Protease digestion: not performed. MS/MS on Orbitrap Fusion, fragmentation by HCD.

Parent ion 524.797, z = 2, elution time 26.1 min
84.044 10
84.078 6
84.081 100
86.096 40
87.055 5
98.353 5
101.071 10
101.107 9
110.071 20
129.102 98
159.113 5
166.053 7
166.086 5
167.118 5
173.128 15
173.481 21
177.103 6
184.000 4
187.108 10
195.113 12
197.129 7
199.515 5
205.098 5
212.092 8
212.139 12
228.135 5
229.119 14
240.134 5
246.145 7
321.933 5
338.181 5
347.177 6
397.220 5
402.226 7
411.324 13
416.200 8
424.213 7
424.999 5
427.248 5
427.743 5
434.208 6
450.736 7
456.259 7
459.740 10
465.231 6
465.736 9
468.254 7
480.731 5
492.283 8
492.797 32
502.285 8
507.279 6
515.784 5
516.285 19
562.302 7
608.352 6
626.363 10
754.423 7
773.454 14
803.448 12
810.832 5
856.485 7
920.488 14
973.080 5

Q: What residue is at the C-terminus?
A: It is leucine or isoleucine (L/I).

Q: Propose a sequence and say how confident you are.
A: KM(ox)ASKQLNL, 99%

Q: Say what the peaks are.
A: 84.044: imm(Q-NH3), 84.081: imm(K-NH3), 86.096: imm(L/I), 87.055: imm(N), 101.071: imm(Q), 101.107: a1, 212.139: b2-CH4SO, 228.135: y2-H2O, 229.119: y2-NH3, 246.145: y2, 347.177: b3, 402.226: b7(2+), 416.200: b4-H2O, 434.208: b4, 450.736: b8-NH3(2+), 492.797: precursor-CH4SO(2+), 515.784: precursor-H2O(2+), 516.285: precursor-NH3(2+), 562.302: b5, 626.363: b6-CH4SO, 773.454: y7, 803.448: b7, 856.485: y8-CH4SO, 920.488: y8

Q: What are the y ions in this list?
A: y2, y7 and y8.

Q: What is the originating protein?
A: Inhibitor of Bruton tyrosine kinase (IBTK, Q9P2D0), residues 371 to 379.

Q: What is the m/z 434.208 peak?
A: At m/z 434.208 the ion is b4, which denotes the first 4 residues (KMAS), charge 1+.

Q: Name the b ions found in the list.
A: b3, b4, b5 and b7.